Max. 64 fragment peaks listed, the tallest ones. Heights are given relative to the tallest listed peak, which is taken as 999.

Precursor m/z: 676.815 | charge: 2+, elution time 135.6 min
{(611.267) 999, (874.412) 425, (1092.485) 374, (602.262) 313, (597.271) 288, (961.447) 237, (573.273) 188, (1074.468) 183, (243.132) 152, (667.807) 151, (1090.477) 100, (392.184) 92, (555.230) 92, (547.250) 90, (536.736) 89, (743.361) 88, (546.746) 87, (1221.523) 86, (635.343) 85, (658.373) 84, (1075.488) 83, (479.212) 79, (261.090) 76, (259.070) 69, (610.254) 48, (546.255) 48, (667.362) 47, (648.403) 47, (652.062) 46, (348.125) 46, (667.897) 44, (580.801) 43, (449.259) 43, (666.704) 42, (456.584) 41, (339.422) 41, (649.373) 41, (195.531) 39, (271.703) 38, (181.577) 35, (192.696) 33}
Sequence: LSLHEYMSMEL
Chance of being right: 99%
Modified residues: none | Cleavages seen: 5 of 10 | Protein match: Succinate--CoA ligase [ADP-forming] subunit beta, mitochondrial (SUCLA2, Q9P2R7) | Location: 53-63 | Taxon: Homo sapiens | Residues the ladder does not order: L1-Y6
Annotated peaks: [(243.13, "y2-H2O"), (261.09, "internal ME"), (348.13, "internal SME"), (392.18, "y3"), (479.21, "y4"), (546.75, "b9²⁺"), (547.25, "b9²⁺ 13C"), (602.26, "b10-H2O²⁺"), (610.25, "y5"), (611.27, "b10²⁺"), (667.81, "p-H2O²⁺"), (743.36, "b6"), (874.41, "b7"), (961.45, "b8"), (1074.47, "b9-H2O"), (1092.49, "b9"), (1221.52, "b10")]

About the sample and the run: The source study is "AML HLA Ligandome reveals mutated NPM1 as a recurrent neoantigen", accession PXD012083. The material is from Homo sapiens. Recorded for this sample: material: peripheral blood mononuclear cells; clinical group: acute myeloid leukemia; extract: HLA-bound peptides (immunoprecipitation). Digestion: none; peptides measured without protease treatment. How were the ions fragmented? By CID.